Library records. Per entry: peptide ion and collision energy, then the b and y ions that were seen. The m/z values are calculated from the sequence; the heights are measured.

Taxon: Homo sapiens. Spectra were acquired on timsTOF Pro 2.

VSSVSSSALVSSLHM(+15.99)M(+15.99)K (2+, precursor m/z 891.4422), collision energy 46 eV
```text
691.327; I=100 [y5+]
705.341; I=49 [b8+]
778.359; I=79 [y6+]
865.391; I=62 [y7+]
1077.543; I=45 [y9+]
```

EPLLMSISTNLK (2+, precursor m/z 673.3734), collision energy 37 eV
```text
453.271; I=45 [b4+]
475.287; I=51 [y4+]
562.320; I=41 [y5+]
584.311; I=64 [b5+]
671.343; I=56 [b6+]
675.404; I=29 [y6+]
762.436; I=100 [y7+]
893.476; I=51 [y8+]
972.507; I=39 [b9+]
1006.560; I=72 [y9+]
1119.644; I=44 [y10+]
```

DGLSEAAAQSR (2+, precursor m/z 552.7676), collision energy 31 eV
```text
286.140; I=98 [b3+]
373.172; I=34 [b4+]
461.247; I=98 [y4+]
532.284; I=26 [y5+]
603.321; I=37 [y6+]
644.289; I=65 [b7+]
732.363; I=92 [y7+]
819.396; I=100 [y8+]
843.384; I=68 [b9+]
```

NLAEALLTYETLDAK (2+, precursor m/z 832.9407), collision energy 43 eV
```text
299.171; I=84 [b3+]
333.177; I=52 [y3+]
428.214; I=75 [b4+]
446.261; I=81 [y4+]
499.251; I=69 [b5+]
547.309; I=38 [y5+]
612.335; I=85 [b6+]
676.351; I=42 [y6+]
725.419; I=51 [b7+]
826.467; I=53 [b8+]
839.415; I=31 [y7+]
940.462; I=100 [y8+]
989.530; I=61 [b9+]
1053.546; I=59 [y9+]
1166.630; I=44 [y10+]
1237.667; I=44 [y11+]
1366.710; I=69 [y12+]
1437.747; I=36 [y13+]
```

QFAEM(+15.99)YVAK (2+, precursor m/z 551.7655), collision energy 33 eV
```text
218.150; I=100 [y2+]
317.218; I=71 [y3+]
480.282; I=64 [y4+]
627.317; I=56 [y5+]
756.360; I=71 [y6+]
786.313; I=33 [b6+]
827.397; I=63 [y7+]
974.465; I=52 [y8+]
```

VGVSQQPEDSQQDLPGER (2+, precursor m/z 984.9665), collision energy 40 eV
```text
361.183; I=77 [y3+]
458.236; I=100 [y4+]
471.256; I=45 [b5+]
571.320; I=15 [y5+]
599.315; I=62 [b6+]
686.347; I=54 [y6+]
814.405; I=49 [y7+]
940.437; I=37 [b9+]
1029.496; I=52 [y9+]
1144.523; I=30 [y10+]
1370.618; I=65 [y12+]
1498.677; I=30 [y13+]
1511.697; I=31 [b14+]
```

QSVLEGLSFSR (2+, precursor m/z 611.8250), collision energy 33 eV
```text
216.098; I=71 [b2+]
315.166; I=68 [b3+]
409.219; I=5 [y3+]
428.250; I=46 [b4+]
496.251; I=82 [y4+]
557.293; I=39 [b5+]
609.336; I=48 [y5+]
666.357; I=79 [y6+]
795.400; I=90 [y7+]
908.484; I=100 [y8+]
1007.552; I=44 [y9+]
1094.584; I=48 [y10+]
```

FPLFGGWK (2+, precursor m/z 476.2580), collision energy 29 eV
```text
245.128; I=10 [b2+]
333.192; I=11 [y2+]
358.213; I=11 [b3+]
390.214; I=10 [y3+]
447.235; I=20 [y4+]
505.281; I=9 [b4+]
594.303; I=76 [y5+]
619.324; I=18 [b6+]
707.388; I=100 [y6+]
804.440; I=58 [y7+]
```

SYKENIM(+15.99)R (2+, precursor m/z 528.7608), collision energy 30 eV
```text
435.238; I=33 [y3+]
508.240; I=49 [b4+]
549.281; I=40 [y4+]
622.283; I=54 [b5+]
678.324; I=100 [y5+]
735.367; I=41 [b6+]
806.419; I=94 [y6+]
```